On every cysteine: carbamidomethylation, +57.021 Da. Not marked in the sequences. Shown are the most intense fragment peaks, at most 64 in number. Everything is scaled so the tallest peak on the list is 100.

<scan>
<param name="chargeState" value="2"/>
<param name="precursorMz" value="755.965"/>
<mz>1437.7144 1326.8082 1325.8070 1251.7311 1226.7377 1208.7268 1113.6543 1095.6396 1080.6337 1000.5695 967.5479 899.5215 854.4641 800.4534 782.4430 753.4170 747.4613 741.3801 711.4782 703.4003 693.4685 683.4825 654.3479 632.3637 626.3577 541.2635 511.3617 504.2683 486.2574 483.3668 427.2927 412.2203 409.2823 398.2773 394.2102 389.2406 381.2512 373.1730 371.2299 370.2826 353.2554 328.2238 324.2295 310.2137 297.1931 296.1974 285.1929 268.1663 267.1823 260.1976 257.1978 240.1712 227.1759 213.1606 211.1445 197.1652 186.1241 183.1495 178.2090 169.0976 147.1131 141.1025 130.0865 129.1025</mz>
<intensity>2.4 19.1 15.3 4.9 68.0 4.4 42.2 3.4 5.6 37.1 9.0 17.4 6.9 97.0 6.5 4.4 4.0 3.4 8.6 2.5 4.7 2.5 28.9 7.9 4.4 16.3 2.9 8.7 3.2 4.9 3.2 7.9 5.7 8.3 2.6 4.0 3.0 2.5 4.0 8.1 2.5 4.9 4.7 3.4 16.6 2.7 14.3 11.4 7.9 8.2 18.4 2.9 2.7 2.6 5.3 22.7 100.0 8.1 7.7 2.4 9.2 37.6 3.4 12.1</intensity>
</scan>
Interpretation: no reliable match

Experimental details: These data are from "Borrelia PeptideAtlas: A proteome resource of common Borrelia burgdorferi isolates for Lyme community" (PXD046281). Organism(s): Borreliella burgdorferi.